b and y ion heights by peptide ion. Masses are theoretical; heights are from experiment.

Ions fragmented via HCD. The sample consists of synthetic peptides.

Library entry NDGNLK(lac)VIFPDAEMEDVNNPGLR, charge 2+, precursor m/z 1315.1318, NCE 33
m=175.119;h=290 (y1)
m=230.077;h=185 (b2)
m=401.142;h=237 (b4)
m=442.277;h=329 (y4)
m=514.226;h=340 (b5)
m=714.342;h=153 (b6)
m=769.432;h=294 (y7)
m=884.458;h=154 (y8)
m=1144.542;h=154 (y10)
m=1344.621;h=373 (y12)
m=1556.701;h=1000 (y14)
m=1703.769;h=505 (y15)
m=1816.853;h=448 (y16)
m=1915.922;h=134 (y17)

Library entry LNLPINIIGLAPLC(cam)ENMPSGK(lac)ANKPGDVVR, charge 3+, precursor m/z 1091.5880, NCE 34
m=175.119;h=311 (y1)
m=228.134;h=1000 (b2)
m=274.187;h=65 (y2)
m=341.218;h=151 (b3)
m=373.256;h=315 (y3)
m=438.271;h=642 (b4)
m=551.355;h=166 (b5)
m=642.357;h=782 (y6)
m=665.398;h=108 (b6)
m=698.881;h=162 (y13++)
m=778.482;h=122 (b7)
m=884.495;h=72 (y8)
m=955.532;h=141 (y9)
m=1212.670;h=77 (y11)
m=1396.754;h=688 (y13)
m=1527.795;h=97 (y14)
m=1641.838;h=86 (y15)

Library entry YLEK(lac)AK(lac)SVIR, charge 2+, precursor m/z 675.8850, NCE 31
m=175.119;h=518 (y1)
m=277.155;h=588 (b2)
m=288.203;h=175 (y2)
m=337.713;h=6 (y5++)
m=373.232;h=14 (y6++)
m=387.271;h=124 (y3)
m=406.197;h=140 (b3)
m=439.237;h=4 (b6++)
m=473.290;h=83 (y7++)
m=474.303;h=463 (y4)
m=537.811;h=30 (y8++)
m=594.353;h=79 (y9++)
m=606.313;h=90 (b4)
m=674.420;h=445 (y5)
m=677.350;h=397 (b5)
m=745.457;h=1000 (y6)
m=877.467;h=15 (b6)
m=945.573;h=632 (y7)
m=964.499;h=20 (b7)
m=1074.615;h=785 (y8)
m=1176.651;h=3 (b9)
m=1187.699;h=47 (y9)

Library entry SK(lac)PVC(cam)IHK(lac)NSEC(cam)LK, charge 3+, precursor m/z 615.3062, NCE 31
m=147.113;h=448 (y1)
m=193.108;h=5 (b3++)
m=260.197;h=163 (y2)
m=288.155;h=1000 (b2)
m=318.655;h=13 (y5++)
m=322.657;h=8 (b5++)
m=549.270;h=5 (y4)
m=644.307;h=67 (b5)
m=712.846;h=55 (b11++)
m=730.355;h=24 (y11++)
m=750.345;h=14 (y6)
m=778.882;h=20 (y12++)
m=792.861;h=59 (b12++)
m=849.403;h=107 (b13++)

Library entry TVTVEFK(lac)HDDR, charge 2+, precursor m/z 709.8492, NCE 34
m=175.119;h=811 (y1)
m=201.123;h=1000 (b2)
m=290.146;h=563 (y2)
m=302.171;h=435 (b3)
m=405.173;h=191 (y3)
m=509.733;h=87 (y7++)
m=542.232;h=370 (y4)
m=559.267;h=104 (y8++)
m=609.791;h=216 (y9++)
m=659.325;h=130 (y10++)
m=742.348;h=329 (y5)
m=889.416;h=665 (y6)
m=1018.459;h=893 (y7)
m=1117.527;h=433 (y8)
m=1129.552;h=43 (b9)
m=1218.575;h=971 (y9)

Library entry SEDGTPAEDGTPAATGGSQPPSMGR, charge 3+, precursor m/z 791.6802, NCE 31
m=175.119;h=460 (y1)
m=217.082;h=125 (b2)
m=274.136;h=24 (y5++)
m=322.663;h=229 (y6++)
m=332.109;h=19 (b3)
m=363.181;h=36 (y3)
m=490.178;h=111 (b5)
m=547.266;h=81 (y5)
m=573.272;h=19 (y12++)
m=587.231;h=7 (b6)
m=644.318;h=1000 (y6)
m=657.317;h=120 (y14++)
m=772.377;h=66 (y7)
m=859.409;h=145 (y8)
m=916.431;h=64 (y9)
m=942.431;h=44 (y20++)
m=959.359;h=77 (b10)
m=973.452;h=162 (y10)
m=1060.406;h=22 (b11)
m=1074.500;h=139 (y11)
m=1145.537;h=58 (y12)
m=1216.574;h=42 (y13)
m=1313.627;h=16 (y14)

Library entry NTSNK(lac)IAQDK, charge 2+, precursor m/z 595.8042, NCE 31
m=147.113;h=970 (y1)
m=216.098;h=567 (b2)
m=262.140;h=571 (y2)
m=303.130;h=119 (b3)
m=390.198;h=176 (y3)
m=401.209;h=10 (b7++)
m=461.235;h=1000 (y4)
m=488.259;h=108 (y8++)
m=574.320;h=550 (y5)
m=774.436;h=172 (y6)
m=888.479;h=191 (y7)
m=929.469;h=119 (b8)
m=975.511;h=493 (y8)
m=1044.496;h=35 (b9)

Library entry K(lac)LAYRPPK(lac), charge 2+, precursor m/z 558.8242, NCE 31
m=219.134;h=16 (y1)
m=314.207;h=174 (b2)
m=316.187;h=44 (y2)
m=352.708;h=2 (b5++)
m=385.245;h=166 (b3)
m=401.235;h=12 (b6++)
m=413.239;h=169 (y3)
m=449.761;h=3 (b7++)
m=458.766;h=3 (y7++)
m=548.308;h=7 (b4)
m=569.341;h=87 (y4)
m=704.409;h=67 (b5)
m=732.404;h=218 (y5)
m=801.462;h=6 (b6)
m=803.441;h=1000 (y6)
m=898.515;h=3 (b7)
m=916.525;h=239 (y7)